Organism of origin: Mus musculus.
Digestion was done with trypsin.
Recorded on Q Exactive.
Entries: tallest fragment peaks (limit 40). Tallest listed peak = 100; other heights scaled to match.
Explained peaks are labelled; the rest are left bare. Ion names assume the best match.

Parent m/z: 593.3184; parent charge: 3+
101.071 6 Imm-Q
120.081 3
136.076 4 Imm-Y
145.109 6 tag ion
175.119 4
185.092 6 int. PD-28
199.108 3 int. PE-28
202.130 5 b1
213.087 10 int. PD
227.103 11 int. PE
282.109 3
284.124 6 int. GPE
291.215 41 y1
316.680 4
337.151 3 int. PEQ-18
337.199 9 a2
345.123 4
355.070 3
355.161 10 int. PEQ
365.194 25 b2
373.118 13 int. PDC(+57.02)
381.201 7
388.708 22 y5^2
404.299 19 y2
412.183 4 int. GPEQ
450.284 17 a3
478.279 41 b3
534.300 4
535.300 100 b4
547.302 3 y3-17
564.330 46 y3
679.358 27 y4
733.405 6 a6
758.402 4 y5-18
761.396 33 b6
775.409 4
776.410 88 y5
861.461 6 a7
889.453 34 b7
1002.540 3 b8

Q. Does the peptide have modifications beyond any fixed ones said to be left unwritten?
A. Yes. Modification entry: an iTRAQ 4-plex tag on the N-terminus, carbamidomethylation on C11 and an iTRAQ 4-plex tag on K13.

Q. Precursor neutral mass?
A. Mass (neutral) 1776.933 Da, computed as (m/z − 1.00728) × 3.

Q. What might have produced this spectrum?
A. (+144.10)-GYLGPEQLPDC(+57.02)LK(+144.10)
Posterior probability: 99%